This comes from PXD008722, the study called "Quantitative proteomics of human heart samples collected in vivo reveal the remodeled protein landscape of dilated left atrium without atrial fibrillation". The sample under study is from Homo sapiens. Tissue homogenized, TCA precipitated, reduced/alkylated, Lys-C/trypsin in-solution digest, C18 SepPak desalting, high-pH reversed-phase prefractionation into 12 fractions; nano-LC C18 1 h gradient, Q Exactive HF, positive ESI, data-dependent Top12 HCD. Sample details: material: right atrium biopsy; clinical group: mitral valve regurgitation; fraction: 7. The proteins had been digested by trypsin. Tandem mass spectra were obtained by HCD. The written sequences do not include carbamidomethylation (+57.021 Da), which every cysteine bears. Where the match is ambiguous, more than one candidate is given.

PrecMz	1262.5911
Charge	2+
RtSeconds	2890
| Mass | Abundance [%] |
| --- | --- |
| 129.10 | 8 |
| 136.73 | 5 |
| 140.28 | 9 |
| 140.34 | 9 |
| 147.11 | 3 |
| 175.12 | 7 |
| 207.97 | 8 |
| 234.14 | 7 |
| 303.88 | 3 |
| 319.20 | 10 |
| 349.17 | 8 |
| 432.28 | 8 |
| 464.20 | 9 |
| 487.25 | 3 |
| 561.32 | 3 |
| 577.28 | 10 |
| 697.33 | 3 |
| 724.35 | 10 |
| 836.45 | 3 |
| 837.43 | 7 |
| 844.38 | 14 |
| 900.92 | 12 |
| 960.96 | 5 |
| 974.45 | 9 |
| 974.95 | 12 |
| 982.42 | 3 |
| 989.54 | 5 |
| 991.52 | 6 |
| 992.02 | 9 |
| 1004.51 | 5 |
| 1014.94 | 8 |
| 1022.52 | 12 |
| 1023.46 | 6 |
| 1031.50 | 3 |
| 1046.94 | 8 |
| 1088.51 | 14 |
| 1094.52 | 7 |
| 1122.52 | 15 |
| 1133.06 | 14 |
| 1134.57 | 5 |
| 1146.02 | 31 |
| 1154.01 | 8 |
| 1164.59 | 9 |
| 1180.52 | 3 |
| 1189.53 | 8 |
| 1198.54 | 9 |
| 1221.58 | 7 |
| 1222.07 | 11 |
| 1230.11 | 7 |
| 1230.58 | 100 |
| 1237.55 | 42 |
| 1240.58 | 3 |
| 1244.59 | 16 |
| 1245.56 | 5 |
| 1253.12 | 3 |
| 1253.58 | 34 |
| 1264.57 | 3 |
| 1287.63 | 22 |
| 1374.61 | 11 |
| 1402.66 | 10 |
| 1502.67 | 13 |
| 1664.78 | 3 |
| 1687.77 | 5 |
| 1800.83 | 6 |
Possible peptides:
1) TREYFYYVDHQGQLFLDDSK	99%
Calculated monoisotopic mass: 2523.1707 Da
Precursor mass error: -1.2 ppm
Matched intensity: 52%
Backbone bonds with an ion: 14 of 19
Protein: UPF0598 protein C8orf82 (C8orf82, Q6P1X6)
Taxon: Homo sapiens
Precursor neutral mass: 2523.168 Da
Fragment matches:
129.10 → y1-H2O
147.11 → y1
234.14 → y2
349.17 → y3
464.20 → y4
577.28 → y5
697.33 → b5
724.35 → y6
837.43 → y7
844.38 → b13(2+)
900.92 → b14(2+)
974.45 → b15(2+)
974.95 → b15(2+) M+1
1004.51 → y9-H2O
1022.52 → y9
1023.46 → b7
1088.51 → b17(2+)
1094.52 → a8
1122.52 → b8
1146.02 → b18(2+)
1180.52 → b19-H2O(2+)
1189.53 → b19(2+)
1237.55 → b9
1253.58 → precursor-H2O(2+)
1287.63 → y11
1374.61 → b10
1402.66 → y12
1502.67 → b11
1664.78 → y14
1800.83 → b14